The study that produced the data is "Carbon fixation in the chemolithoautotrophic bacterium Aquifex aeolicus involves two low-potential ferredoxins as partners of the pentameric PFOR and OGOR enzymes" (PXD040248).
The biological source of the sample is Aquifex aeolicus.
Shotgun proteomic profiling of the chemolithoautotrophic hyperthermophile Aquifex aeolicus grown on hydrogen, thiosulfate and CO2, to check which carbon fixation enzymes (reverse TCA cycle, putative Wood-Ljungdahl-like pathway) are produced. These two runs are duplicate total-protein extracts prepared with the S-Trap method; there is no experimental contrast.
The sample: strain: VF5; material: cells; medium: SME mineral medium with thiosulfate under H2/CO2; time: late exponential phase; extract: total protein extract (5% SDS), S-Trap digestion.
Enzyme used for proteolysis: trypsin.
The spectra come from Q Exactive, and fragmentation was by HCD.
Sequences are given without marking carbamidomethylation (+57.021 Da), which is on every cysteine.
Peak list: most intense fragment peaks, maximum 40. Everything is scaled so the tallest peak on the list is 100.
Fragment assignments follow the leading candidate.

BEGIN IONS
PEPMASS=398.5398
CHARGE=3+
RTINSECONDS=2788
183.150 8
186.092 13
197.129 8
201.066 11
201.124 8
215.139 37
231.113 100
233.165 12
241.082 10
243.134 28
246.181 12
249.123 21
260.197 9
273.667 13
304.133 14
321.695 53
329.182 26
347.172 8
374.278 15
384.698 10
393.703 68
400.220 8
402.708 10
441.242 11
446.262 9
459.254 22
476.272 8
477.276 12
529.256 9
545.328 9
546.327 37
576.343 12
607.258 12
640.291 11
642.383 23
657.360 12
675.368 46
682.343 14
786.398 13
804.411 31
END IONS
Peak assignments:
| m/z | ion |
|---|---|
| 246.181 | y2 |
| 374.278 | y3 |
| 546.327 | y5 |
| 273.667 | y5(2+) |
| 675.368 | y6 |
| 804.411 | y7 |
| 402.708 | y7(2+) |
| 459.254 | y8(2+) |
| 657.360 | y6-18 |
| 329.182 | y6-18(2+) |
| 786.398 | y7-18 |
| 393.703 | y7-18(2+) |
| 249.123 | a2 |
| 215.139 | internal LE-28 |
| 243.134 | internal LE |
| 400.220 | internal GDKV |
ID: EFLEEGDKVK
How sure: firm
Modified residues: none | Elemental formula: C53H84N12O19 | Precursor error: +0.0 ppm | Backbone bonds with an ion: 6 of 9 | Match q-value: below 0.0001 | Taxon: Aquifex aeolicus | Neutral mass: 1192.598 Da